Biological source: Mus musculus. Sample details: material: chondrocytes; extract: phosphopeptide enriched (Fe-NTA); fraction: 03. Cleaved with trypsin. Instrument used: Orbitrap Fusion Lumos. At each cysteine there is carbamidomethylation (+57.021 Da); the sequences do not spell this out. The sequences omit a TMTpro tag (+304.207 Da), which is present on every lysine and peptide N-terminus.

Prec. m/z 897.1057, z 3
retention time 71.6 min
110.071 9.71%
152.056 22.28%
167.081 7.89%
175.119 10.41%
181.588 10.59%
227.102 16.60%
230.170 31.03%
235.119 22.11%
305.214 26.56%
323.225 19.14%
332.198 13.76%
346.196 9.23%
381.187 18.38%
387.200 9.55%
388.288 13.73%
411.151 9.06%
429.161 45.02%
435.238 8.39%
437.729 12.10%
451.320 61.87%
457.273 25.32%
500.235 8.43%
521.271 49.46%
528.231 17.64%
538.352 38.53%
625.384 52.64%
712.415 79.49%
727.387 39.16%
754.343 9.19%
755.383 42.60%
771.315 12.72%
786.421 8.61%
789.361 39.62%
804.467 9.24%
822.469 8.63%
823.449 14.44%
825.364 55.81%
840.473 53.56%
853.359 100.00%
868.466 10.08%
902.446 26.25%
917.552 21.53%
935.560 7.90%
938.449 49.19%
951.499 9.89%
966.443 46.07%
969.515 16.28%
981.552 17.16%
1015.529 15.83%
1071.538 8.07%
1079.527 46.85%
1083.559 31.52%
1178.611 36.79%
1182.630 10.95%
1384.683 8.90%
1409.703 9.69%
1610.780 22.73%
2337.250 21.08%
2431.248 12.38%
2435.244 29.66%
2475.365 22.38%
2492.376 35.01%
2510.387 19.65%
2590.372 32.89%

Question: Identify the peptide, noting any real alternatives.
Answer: M(+15.99)S(+79.97)PHLLPESDVNEQSSSK - secure

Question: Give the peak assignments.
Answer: 853.359 = b4, 712.415 = y4, 451.320 = y1, 825.364 = a4, 840.473 = y5, 625.384 = y3, 521.271 = b2-H3PO4, 938.449 = a5, 1079.527 = b6, 966.443 = b5, 429.161 = int. PESD, 755.383 = b4-H3PO4, 789.361 = b4-CH4SO, 538.352 = y2, 1083.559 = y7, 305.214 = cleaved tag, 902.446 = b5-CH4SO, 1610.780 = y12, 235.119 = int. PH, 528.231 = int. PESDV, 981.552 = b6-H3PO4, 227.102 = int. PE, 969.515 = y6, 1015.529 = b6-CH4SO, 823.449 = y5-NH3, 1182.630 = y8, 868.466 = b5-H3PO4, 951.499 = y6-H2O, 110.071 = imm. H, 1409.703 = b10-H3PO4, 754.343 = b10 2+, 1384.683 = y10, 822.469 = y5-H2O

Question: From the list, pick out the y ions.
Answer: y1, y2, y3, y4, y5, y6, y7, y8, y10 and y12.

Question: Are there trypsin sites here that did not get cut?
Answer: No.